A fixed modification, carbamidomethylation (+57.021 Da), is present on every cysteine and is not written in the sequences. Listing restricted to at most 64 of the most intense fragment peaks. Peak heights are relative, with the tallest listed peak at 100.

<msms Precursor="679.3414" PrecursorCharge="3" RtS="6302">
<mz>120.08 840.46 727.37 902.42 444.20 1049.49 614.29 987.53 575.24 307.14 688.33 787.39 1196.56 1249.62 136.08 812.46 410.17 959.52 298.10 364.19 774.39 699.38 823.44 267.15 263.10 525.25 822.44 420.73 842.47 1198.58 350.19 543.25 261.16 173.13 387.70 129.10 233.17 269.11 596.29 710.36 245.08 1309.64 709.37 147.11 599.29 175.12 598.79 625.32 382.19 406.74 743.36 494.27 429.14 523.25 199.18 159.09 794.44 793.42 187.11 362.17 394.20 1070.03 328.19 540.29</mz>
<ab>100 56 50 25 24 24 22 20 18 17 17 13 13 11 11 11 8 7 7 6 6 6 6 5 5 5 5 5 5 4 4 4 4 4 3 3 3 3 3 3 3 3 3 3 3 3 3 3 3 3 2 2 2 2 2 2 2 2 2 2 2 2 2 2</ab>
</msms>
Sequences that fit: {"QREEALIFLDVFMHCK": "70%"}
Measured neutral mass: 2035.002 Da
Fragment assignments: 120.08 F immonium | 129.10 y1-H2O | 147.11 y1 | 233.17 internal IF-CO | 261.16 internal IF | 269.11 internal MH | 298.10 internal HC | 307.14 y2 | 328.19 internal LDV | 362.17 internal DVF | 364.19 b6^2+ | 420.73 b7^2+ | 429.14 internal MHC | 444.20 y3 | 494.27 b8^2+ | 525.25 y8^2+ | 543.25 b4 | 575.24 y4 | 598.79 y9^2+ | 599.29 y9^2+ isotope | 614.29 b5 | 699.38 a6 | 709.37 b6-H2O | 727.37 b6 | 812.46 a7 | 822.44 b7-H2O | 840.46 b7 | 987.53 b8 | 1049.49 y8 | 1196.56 y9 | 1309.64 y10

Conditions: The proteins had been digested by trypsin. The data come from Q Exactive HF.